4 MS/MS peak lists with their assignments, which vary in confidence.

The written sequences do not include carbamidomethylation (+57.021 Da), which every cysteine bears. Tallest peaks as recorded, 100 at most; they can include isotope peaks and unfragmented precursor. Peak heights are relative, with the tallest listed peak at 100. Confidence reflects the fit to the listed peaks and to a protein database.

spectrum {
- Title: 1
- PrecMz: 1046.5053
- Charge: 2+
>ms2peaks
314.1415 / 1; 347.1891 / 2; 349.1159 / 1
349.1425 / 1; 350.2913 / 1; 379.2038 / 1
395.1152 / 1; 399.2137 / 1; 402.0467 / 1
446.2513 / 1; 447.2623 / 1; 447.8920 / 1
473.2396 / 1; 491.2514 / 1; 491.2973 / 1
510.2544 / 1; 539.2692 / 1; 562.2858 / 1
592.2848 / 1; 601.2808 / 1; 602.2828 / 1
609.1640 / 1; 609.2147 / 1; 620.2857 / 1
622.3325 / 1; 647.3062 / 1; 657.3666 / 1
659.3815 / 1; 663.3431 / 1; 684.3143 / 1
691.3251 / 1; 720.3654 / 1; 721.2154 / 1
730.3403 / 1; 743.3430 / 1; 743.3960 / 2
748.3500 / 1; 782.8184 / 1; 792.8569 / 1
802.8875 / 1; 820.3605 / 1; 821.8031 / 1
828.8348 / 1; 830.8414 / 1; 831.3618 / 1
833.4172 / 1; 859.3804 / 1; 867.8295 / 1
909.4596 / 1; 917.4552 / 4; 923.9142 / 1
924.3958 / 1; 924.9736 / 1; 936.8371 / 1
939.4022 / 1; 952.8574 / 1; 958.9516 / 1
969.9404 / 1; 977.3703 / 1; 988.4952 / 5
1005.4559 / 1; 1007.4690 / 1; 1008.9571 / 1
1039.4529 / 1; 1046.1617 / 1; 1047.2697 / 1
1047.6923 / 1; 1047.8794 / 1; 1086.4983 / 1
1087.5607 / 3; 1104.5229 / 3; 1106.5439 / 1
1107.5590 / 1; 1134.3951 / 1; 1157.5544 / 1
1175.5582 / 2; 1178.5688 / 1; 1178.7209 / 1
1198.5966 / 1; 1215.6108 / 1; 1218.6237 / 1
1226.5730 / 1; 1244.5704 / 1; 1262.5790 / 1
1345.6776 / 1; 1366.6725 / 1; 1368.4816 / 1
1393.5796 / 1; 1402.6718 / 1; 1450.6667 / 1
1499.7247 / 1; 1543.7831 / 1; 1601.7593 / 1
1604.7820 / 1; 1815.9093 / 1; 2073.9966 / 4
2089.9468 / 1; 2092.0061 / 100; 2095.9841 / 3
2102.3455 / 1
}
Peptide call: EFK[+86.0368]EAGEQVASSPAEVAEK 0.35
Observed mass: 2090.996 Da
Peaks accounted for: 347.1891 y3, 446.2513 y4, 473.2396 b3-H2O, 491.2514 b3, 602.2828 b4-H2O, 620.2857 b4, 691.3251 b5, 730.3403 b6-H2O, 743.3960 y7, 748.3500 b6, 792.8569 y16-NH3++, 859.3804 b7-H2O, 917.4552 y9, 988.4952 y10, 1005.4559 b8, 1086.4983 b9-H2O, 1087.5607 y11, 1104.5229 b9, 1157.5544 b10-H2O, 1175.5582 b10, 1198.5966 y12-NH3, 1215.6108 y12, 1244.5704 b11-H2O, 1262.5790 b11, 1499.7247 b14-H2O, 1601.7593 y16, 1815.9093 y17, 2092.0061 p

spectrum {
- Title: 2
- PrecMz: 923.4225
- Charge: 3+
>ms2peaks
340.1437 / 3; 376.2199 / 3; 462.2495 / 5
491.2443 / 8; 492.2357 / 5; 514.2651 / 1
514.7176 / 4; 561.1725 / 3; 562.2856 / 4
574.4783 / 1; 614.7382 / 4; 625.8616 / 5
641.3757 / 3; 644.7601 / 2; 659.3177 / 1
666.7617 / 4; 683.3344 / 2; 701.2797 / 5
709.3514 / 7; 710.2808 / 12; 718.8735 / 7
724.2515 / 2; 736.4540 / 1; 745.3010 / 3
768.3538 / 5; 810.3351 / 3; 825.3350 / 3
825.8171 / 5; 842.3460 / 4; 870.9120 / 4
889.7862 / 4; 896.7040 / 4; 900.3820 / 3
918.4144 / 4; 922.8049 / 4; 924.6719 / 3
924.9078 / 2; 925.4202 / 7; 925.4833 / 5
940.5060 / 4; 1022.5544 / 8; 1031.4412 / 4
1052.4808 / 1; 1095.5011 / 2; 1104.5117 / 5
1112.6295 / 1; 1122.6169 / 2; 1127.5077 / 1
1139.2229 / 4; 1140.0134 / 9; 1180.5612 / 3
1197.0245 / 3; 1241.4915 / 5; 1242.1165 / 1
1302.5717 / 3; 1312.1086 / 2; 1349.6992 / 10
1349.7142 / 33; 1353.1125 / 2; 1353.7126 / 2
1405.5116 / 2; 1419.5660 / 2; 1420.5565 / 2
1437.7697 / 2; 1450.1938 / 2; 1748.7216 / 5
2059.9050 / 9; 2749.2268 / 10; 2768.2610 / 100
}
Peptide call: AMHQAQTMEGCSSPMVVK[+86.0368]FADTQK 0.40
Observed mass: 2767.246 Da
Peaks accounted for: 340.1437 b3, 376.2199 y3, 462.2495 y7++, 491.2443 y4, 514.7176 b9++, 562.2856 y5, 614.7382 b11-NH3++, 666.7617 b12++, 701.2797 b13-H2O++, 709.3514 y6, 710.2808 b13++, 718.8735 y12++, 768.3538 b7, 870.9120 y15++, 1022.5544 y8, 1197.0245 b21++, 1302.5717 b23-H2O++, 1349.7142 y11, 2059.9050 b18, 2768.2610 p

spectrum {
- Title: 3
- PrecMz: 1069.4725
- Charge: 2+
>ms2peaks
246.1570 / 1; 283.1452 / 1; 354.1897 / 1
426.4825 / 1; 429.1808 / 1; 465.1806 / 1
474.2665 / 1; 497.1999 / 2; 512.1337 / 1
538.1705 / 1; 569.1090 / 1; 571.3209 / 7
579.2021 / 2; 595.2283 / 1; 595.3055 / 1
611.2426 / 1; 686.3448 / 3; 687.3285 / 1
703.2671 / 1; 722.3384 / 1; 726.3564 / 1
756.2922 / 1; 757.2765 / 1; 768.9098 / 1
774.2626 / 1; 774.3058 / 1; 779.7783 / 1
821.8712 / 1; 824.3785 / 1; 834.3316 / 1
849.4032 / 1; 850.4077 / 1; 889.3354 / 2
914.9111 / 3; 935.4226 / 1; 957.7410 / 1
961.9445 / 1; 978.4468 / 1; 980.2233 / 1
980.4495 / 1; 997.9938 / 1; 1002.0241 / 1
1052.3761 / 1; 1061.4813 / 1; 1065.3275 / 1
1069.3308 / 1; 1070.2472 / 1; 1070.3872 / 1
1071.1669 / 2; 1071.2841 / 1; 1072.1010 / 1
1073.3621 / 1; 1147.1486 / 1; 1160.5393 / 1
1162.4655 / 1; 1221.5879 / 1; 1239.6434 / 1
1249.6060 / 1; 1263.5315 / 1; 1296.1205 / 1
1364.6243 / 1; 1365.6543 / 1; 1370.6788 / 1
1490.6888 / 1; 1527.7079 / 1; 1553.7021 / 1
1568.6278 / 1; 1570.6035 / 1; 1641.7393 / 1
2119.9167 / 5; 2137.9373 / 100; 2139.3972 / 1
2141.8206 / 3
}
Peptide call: FYDANYDGK[+86.0368]EYDPVEAR 0.40
Observed mass: 2136.930 Da
Peaks accounted for: 246.1570 y2, 283.1452 a2, 474.2665 y4, 497.1999 b4, 571.3209 y5, 611.2426 b5, 686.3448 y6, 756.2922 b6-H2O, 757.2765 b6-NH3, 774.3058 b6, 849.4032 y7, 889.3354 b7, 978.4468 y8, 1249.6060 y10, 1364.6243 y11, 1641.7393 y13

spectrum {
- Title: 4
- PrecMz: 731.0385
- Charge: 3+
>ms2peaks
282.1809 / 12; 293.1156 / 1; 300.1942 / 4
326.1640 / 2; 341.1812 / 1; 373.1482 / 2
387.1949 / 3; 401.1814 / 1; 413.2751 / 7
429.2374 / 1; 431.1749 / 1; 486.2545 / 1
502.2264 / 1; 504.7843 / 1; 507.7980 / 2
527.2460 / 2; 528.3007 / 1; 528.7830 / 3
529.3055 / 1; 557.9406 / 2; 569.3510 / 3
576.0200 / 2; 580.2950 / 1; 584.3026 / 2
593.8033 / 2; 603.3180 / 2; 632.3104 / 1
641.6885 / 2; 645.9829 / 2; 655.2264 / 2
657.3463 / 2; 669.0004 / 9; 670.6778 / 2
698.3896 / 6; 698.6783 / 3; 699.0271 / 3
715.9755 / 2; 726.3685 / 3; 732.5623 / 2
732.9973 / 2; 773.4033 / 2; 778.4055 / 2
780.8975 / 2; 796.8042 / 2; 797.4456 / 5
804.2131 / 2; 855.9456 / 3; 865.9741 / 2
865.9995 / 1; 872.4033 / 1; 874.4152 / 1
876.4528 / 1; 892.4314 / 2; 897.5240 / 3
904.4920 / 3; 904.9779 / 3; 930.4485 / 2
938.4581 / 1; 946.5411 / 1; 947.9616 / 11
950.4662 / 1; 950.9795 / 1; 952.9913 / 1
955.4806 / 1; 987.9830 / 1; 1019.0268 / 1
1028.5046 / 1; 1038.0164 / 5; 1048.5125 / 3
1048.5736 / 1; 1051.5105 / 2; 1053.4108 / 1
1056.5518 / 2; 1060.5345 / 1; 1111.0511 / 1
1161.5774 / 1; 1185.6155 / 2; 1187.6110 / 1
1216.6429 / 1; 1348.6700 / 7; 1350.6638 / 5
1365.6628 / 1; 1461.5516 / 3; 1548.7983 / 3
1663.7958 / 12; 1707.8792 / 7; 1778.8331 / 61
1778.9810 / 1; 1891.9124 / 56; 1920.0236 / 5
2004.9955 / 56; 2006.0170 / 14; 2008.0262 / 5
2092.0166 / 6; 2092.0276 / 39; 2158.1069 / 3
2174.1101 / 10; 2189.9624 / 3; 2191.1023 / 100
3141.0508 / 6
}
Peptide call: VSLLDDTVYECVVEK[+86.0368]HAK 0.90
Mods: hydroxyisobutyrylation on K15
Observed mass: 2190.094 Da
Peaks accounted for: 282.1809 b3-H2O, 293.1156 internal-YE, 300.1942 b3, 341.1812 y5-NH3++, 413.2751 b4, 429.2374 internal-SLLD, 431.1749 internal-DDTV, 528.3007 b5, 528.7830 y8++, 569.3510 y4, 584.3026 y9-H2O++, 669.0004 y16+++, 698.3896 y5, 726.3685 b7-H2O, 797.4456 y6, 1038.0164 y17-NH3++, 1056.5518 y8, 1185.6155 y9, 1348.6700 y10, 1548.7983 y12, 1663.7958 y13, 1778.8331 y14, 1891.9124 y15, 2004.9955 y16, 2092.0276 y17, 2191.1023 p

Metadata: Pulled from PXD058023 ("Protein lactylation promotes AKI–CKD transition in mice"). The biological material was derived from Mus musculus. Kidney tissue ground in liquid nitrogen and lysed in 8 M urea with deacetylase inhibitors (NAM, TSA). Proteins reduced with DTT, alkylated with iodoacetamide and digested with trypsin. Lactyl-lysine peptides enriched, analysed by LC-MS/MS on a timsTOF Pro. Protease for the digest: trypsin. Instrument: timsTOF Pro. These are deconvoluted peaks, so an ion of higher charge, the precursor included, can appear at its 1+ m/z.